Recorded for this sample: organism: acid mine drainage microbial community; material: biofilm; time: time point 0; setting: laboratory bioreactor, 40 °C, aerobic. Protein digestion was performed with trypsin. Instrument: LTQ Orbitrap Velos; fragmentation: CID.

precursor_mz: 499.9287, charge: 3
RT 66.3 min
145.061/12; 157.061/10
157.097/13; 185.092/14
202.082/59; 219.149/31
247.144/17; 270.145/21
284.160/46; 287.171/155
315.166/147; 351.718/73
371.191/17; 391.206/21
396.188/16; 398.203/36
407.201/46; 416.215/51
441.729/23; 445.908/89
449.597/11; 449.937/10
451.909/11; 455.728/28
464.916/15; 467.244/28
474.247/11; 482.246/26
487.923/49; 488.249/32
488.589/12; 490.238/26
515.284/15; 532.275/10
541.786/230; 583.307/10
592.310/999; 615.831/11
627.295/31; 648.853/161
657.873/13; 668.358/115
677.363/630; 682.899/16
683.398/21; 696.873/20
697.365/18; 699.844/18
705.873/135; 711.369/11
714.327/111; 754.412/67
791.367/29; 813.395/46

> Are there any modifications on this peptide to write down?
No, none to report.

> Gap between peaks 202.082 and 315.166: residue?
The gap equals 113.084 and corresponds to leucine or isoleucine (L/I), which has a residue mass of 113.084.

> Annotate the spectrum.
y(6)++ 391.206
y(7)++ 441.729
y(9)++ 541.786
y(10)++ 592.310
y(11)++ 648.853
y(12)++ 677.363
y(12)+++ 451.909
y(13)++ 705.873
b(2)+ 145.061
b(3)+ 202.082
b(4)+ 315.166
b(5)+ 416.215
b(6)+ 515.284
y(10)-H2O++ 583.307
y(12)-H2O++ 668.358
y(13)-H2O++ 696.873
y(13)-NH3++ 697.365
b(5)-H2O+ 398.203
a(4)+ 287.171

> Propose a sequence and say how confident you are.
SGGLTVTTAEMFKR, 99%